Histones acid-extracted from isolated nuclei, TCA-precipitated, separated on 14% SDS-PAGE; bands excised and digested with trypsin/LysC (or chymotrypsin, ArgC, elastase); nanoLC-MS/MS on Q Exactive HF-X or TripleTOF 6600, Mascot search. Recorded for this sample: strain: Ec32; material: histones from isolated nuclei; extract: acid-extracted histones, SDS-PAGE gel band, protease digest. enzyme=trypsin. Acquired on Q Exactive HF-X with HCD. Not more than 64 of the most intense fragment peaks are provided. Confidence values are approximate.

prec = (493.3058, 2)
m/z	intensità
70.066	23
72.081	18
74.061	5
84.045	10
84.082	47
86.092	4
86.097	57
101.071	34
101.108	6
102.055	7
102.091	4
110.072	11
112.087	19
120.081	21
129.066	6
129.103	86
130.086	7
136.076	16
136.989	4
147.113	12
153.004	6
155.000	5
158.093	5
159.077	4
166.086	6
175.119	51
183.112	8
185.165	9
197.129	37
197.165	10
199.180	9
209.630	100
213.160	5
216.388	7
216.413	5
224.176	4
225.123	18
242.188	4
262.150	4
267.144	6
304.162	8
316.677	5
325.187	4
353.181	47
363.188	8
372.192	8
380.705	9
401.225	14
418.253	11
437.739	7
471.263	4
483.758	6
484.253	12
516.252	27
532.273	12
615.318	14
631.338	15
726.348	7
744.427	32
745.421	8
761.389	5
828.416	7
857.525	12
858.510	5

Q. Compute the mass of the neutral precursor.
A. The neutral mass is 984.597 Da, from (m/z − 1.00728) × 2.

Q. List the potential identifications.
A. KLLVVEER (almost certain)

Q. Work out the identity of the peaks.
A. 86.097 = Imm-L/I | 175.119 = y1 | 84.082 = Imm-K-NH3 | 744.427 = y6 | 112.087 = Imm-R-NH3 | 72.081 = Imm-V | 631.338 = y5 | 532.273 = y4 | 84.045 = Imm-E-H2O | 304.162 = y2 | 102.055 = Imm-E | 101.108 = a1 | 158.093 = y1-NH3 | 242.188 = b2 | 224.176 = b2-H2O

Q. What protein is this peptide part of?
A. Uncharacterized protein (Esi_0134_0019, D7FJI2), residues 508 to 515.

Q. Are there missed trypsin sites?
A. 1 missed: after K1.

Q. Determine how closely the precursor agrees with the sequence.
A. Since the calculated m/z is 493.3057, the error works out to +0.3 ppm.

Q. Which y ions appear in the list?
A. y1, y2, y4, y5 and y6.